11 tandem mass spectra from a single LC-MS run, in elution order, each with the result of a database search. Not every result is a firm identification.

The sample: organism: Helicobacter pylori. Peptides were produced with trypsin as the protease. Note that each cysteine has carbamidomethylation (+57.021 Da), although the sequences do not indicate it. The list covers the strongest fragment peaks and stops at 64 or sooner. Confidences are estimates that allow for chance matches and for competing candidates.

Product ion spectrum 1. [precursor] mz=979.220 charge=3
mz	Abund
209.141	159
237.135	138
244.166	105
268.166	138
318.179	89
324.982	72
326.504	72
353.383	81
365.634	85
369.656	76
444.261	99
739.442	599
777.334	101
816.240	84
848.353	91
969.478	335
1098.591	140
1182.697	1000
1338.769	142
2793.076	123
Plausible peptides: unidentified

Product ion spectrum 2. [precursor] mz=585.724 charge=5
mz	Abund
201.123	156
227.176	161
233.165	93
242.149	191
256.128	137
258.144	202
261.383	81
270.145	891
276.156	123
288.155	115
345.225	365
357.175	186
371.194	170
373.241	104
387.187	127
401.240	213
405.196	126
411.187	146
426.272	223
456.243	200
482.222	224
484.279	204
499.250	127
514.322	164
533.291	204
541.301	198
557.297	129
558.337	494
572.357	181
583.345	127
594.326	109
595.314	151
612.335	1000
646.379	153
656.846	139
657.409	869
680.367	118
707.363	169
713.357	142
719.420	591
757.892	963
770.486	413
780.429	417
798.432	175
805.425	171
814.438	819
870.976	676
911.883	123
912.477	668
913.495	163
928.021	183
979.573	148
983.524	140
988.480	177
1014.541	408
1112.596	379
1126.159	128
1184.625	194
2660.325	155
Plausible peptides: unassigned

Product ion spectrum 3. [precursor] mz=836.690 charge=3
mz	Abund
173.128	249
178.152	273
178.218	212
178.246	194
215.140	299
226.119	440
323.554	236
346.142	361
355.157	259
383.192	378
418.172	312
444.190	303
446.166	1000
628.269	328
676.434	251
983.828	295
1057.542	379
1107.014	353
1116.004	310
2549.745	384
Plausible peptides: no reliable match

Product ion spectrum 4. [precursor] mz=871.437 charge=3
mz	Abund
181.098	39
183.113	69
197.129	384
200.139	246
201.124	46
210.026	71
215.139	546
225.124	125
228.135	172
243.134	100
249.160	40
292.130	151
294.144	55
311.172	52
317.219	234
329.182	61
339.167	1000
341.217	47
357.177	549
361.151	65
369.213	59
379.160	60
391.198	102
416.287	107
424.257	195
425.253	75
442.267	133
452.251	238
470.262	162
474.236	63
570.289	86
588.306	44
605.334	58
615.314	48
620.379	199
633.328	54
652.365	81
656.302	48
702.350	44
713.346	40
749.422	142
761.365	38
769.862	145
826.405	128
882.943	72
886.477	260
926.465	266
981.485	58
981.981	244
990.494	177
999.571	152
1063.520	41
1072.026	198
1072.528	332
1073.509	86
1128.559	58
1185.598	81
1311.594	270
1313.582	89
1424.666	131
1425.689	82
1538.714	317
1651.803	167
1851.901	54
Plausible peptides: {"GGLEIDPKCLVYFGVRSTEQSEK": 0.60}
Peak identities:
200.14,a3
228.14,b3
329.18,a4
339.17,b4-H2O
357.18,b4
442.27,a5
452.25,b5-H2O
470.26,b5
1072.03,y18 2+
1072.53,y18 2+ iso1
1128.56,y19 2+

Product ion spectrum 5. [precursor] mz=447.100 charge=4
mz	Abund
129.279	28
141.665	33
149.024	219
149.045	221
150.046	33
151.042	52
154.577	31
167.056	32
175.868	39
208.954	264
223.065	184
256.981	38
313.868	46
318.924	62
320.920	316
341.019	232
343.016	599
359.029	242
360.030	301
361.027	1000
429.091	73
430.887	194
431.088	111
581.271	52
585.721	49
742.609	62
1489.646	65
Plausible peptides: unassigned

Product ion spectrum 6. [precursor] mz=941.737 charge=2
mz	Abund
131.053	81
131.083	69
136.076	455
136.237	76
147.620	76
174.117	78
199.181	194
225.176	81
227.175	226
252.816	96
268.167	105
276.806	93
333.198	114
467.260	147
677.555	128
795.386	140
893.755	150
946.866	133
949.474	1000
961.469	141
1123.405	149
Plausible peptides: unassigned

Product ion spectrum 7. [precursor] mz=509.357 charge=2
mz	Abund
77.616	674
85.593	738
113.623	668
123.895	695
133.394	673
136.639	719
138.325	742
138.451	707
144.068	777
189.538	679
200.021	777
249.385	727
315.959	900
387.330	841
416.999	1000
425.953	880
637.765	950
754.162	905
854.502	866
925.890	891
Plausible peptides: none found

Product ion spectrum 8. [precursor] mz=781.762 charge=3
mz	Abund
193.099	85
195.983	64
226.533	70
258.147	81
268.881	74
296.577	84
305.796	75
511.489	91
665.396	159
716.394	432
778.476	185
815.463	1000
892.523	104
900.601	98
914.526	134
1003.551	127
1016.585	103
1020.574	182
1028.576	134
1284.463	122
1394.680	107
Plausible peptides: none found

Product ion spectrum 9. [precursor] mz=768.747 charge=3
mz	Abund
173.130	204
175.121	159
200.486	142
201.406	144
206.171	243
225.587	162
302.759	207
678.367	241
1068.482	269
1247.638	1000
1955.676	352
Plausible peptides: unidentified

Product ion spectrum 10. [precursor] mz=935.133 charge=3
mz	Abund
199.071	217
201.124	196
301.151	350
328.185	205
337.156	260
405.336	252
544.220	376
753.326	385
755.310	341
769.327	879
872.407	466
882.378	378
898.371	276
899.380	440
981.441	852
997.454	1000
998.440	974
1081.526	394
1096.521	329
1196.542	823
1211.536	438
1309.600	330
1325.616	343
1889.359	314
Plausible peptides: not identified

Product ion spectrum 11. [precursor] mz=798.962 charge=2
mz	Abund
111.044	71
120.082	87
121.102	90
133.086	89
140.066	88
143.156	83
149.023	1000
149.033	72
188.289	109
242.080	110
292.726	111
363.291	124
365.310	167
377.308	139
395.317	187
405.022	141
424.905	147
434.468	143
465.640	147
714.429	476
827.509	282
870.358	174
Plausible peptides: no peptide assigned